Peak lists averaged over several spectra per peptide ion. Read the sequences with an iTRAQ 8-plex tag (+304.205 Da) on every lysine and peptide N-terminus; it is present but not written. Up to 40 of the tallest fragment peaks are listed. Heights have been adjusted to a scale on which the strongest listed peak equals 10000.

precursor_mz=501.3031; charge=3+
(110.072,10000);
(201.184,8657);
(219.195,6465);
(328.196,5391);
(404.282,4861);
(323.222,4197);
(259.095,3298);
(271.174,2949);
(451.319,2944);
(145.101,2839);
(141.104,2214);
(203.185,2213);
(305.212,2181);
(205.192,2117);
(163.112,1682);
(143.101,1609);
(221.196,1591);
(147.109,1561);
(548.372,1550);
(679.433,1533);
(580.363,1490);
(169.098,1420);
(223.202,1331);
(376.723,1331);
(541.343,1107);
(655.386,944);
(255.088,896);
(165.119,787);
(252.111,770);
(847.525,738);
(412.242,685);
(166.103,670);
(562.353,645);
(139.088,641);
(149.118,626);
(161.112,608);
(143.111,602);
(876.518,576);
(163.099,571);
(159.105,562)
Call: VHNPAVEK
How sure: 0.99
Modified residues: only the fixed ones; Molecular formula: C53[13C]14H112N18[15N]2O18; Monoisotopic mass: 1500.8874 Da; Intensity explained: 42%; Bond coverage: 7 of 7; Source protein: 5-methyltetrahydropteroyltriglutamate--homocysteine methyltransferase (metE, P25665); Species: Escherichia coli; Stretches of unproven order: none
What each peak is:
(110.072,10000) "Imm-H";
(201.184,8657) "n/a";
(219.195,6465) "n/a";
(328.196,5391) "b3++";
(404.282,4861) "b1";
(323.222,4197) "n/a";
(259.095,3298) "n/a";
(271.174,2949) "b2++";
(451.319,2944) "y1";
(145.101,2839) "n/a";
(141.104,2214) "n/a";
(203.185,2213) "n/a";
(305.212,2181) "tag ion";
(205.192,2117) "n/a";
(163.112,1682) "n/a";
(143.101,1609) "n/a";
(221.196,1591) "n/a";
(147.109,1561) "n/a";
(548.372,1550) "n/a";
(679.433,1533) "y3";
(580.363,1490) "y2";
(169.098,1420) "n/a";
(223.202,1331) "n/a";
(376.723,1331) "b4++";
(541.343,1107) "b2";
(655.386,944) "b3";
(255.088,896) "n/a";
(165.119,787) "n/a";
(252.111,770) "n/a";
(847.525,738) "y5";
(412.242,685) "b5++";
(166.103,670) "n/a";
(562.353,645) "y2-H2O";
(139.088,641) "n/a";
(149.118,626) "n/a";
(161.112,608) "n/a";
(143.111,602) "n/a";
(876.518,576) "n/a";
(163.099,571) "n/a";
(159.105,562) "n/a"

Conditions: The sample is from Escherichia coli. The data were collected using HCD fragmentation.